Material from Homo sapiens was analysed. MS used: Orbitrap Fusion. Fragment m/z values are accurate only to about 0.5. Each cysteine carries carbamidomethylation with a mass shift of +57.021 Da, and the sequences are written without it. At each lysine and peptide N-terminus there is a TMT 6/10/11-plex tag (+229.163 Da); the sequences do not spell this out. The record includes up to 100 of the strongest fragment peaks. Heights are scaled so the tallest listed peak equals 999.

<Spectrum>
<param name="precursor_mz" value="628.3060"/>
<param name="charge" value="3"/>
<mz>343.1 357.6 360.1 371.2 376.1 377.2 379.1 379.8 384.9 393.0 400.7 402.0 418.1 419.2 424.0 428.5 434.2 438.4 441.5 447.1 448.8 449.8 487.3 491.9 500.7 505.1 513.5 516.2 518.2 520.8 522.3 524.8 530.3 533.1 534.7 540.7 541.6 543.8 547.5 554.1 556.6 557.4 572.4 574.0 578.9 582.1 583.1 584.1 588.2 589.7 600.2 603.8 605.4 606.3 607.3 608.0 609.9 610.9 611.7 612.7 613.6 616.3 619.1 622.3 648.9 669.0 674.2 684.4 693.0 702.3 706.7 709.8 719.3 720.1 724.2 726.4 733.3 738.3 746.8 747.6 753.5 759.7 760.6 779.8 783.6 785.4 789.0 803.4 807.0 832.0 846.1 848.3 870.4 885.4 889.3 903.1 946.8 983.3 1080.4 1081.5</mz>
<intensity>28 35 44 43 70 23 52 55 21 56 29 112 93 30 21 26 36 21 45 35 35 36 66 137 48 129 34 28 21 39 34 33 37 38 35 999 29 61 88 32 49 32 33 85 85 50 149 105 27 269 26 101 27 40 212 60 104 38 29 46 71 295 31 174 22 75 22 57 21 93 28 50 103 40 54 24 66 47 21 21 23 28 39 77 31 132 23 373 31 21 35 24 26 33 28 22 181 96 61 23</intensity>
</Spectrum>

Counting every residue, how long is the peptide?
15 amino acid residues.

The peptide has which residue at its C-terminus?
The residue is arginine (R).

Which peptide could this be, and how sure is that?
TVGTNTPPS[Phospho]PGFGWR
Estimated probability: 0.98
Could also be: none

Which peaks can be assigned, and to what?
y3	418.1
y3 M+1	419.2
b3	487.3
y9(2+)	540.7
b9(2+) or y10-NH3(2+)	583.1
b4	588.2
b5	702.3
y6	719.3
y6 M+1	720.1
b6-H2O	785.4
b6	803.4
y8	983.3
y9	1080.4
y9 M+1	1081.5